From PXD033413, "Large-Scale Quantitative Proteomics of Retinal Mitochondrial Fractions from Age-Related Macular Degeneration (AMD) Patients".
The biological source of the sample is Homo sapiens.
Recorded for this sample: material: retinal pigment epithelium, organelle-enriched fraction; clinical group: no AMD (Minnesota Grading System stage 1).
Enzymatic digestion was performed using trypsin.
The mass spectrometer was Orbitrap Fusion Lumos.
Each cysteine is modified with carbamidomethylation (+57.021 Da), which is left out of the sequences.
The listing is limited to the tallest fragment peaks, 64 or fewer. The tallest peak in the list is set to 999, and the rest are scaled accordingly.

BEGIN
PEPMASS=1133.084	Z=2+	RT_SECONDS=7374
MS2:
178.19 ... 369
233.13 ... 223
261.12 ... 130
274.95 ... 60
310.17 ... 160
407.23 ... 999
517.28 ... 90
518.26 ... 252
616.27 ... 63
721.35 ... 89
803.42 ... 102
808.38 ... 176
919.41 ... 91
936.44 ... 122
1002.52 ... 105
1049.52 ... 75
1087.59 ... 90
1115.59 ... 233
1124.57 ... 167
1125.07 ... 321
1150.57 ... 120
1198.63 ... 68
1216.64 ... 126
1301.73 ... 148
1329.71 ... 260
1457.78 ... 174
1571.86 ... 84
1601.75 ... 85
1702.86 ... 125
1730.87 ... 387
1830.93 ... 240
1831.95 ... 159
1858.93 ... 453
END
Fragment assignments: 310.17 = y2 +YK; 407.23 = y3 +P; 721.35 = y6 +GEQ; 808.38 = y7 +S; 936.44 = y8 +Q; 1049.52 = y9 +I; 1150.57 = y10 +T; 803.42 = y13(2+) +RWL; 1002.52 = b8; 1115.59 = b9 +L; 1216.64 = b10 +T; 1329.71 = b11 +I; 1457.78 = b12 +Q; 1730.87 = b15 +SGE; 1858.93 = b16 +Q; 517.28 = y4-H2O; 518.26 = y4-NH3; 919.41 = y8-NH3; 1702.86 = y14-H2O; 1198.63 = b10-H2O; 1087.59 = a9; 1301.73 = a11; 1124.57 = parent-NH3(2+); 233.13 = internal PY-CO; 261.12 = internal PY; 1125.07 = parent-NH3(2+) iso1
Peptide: FGLNIDRWLTIQSGEQPYK, probability 99%
Formula: C104H157N27O30
Explained intensity: 83%
Backbone bonds with an ion: 10 of 18
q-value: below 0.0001
Observed mass: 2264.153 Da
Residues the ladder does not order: F1-D6, R7-W8, G14-E15, Y18-K19